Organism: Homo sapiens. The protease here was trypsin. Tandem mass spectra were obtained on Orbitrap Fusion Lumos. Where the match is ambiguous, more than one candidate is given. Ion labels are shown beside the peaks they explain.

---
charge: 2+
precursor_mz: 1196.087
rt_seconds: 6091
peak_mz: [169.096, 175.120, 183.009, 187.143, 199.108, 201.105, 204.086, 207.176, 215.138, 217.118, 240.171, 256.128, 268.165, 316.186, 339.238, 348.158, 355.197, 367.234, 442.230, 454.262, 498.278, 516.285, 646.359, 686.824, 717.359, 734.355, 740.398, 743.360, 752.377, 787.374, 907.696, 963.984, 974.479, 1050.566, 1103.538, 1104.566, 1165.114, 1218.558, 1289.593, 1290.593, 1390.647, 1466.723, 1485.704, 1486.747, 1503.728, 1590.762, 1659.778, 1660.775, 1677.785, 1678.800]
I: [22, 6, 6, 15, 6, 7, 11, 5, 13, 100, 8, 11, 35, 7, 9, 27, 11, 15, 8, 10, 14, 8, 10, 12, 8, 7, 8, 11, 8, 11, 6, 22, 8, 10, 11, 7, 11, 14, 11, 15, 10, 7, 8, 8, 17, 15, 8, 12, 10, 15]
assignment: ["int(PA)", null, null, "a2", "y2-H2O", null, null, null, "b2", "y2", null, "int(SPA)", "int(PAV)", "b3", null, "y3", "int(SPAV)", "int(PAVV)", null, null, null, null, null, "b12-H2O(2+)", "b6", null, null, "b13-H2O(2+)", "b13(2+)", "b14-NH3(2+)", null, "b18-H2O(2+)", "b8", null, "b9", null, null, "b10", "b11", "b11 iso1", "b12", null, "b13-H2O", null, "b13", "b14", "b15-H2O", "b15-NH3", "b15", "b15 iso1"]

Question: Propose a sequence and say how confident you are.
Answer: TITSQWKEEDATLSSPAVVMPT (very high, 99%)

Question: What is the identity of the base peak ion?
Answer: For m/z 217.118, the assignment is y2: the last 2 residues (PT), charge 1+.

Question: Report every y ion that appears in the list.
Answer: y2 and y3.

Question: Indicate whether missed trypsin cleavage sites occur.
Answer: Missed after K7; count 1.